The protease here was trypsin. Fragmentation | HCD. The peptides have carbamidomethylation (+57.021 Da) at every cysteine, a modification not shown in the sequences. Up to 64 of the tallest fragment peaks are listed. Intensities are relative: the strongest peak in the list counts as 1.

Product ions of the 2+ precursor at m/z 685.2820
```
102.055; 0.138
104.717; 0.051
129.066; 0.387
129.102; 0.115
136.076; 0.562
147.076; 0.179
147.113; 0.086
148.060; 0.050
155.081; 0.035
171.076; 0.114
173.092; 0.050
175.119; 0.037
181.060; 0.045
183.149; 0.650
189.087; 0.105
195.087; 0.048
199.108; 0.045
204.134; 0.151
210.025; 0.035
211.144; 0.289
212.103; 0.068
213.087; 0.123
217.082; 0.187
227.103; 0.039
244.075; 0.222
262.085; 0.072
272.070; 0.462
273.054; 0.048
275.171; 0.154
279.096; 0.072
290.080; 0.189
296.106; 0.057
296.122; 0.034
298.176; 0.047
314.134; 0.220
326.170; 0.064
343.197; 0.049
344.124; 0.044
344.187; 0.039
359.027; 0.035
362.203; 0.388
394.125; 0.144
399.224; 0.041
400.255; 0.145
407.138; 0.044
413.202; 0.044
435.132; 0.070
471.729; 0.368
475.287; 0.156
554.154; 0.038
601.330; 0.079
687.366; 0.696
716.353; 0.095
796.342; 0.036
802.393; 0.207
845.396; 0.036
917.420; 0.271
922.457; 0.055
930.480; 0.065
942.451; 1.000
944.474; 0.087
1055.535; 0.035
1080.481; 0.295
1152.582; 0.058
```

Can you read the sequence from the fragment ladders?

From precursor m/z 685.2820 and charge 2+, the neutral mass comes to 1368.549 Da.

y ladder, read from the C-terminal end, beginning with water plus a proton (19.018):
y1 147.113: +128.095 = K
y2 204.134: +57.021 = G
y3 275.171: +71.037 = A
y4 362.203: +87.032 = S
y5 475.287: +113.084 = L/I
y7 687.366: +212.079 = a gap, perhaps D + P
y8 802.393: +115.027 = D
y9 917.420: +115.027 = D
y10 1080.481: +163.061 = Y
From: last y ion; to: whole peptide (MH+); difference: 289.08 = a gap, perhaps C(+57.02) + E

These singly charged ions give only part of the sequence: <gap 289.08>YDD<gap 212.079>LSAGK. L is written for L/I.

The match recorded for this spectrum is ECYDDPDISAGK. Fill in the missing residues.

289.08 Da is EC[+57.0215], whose residues add up to 289.073.
212.079 Da is PD, whose residues add up to 212.080.
The whole peptide comes to 1368.550 Da, against 1368.549 measured.

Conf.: 99%
Peak annotations:
147.113	y1
204.134	y2
275.171	y3
362.203	y4
475.287	y5
687.366	y7
344.187	y7(2+)
802.393	y8
917.420	y9
1080.481	y10
290.080	b2
129.102	y1-18
272.070	b2-18
435.132	b3-18
102.055	a1
262.085	a2
326.170	internal PDI
394.125	internal YDD
413.202	internal PDIS
554.154	internal CYDD
136.076	immonium Y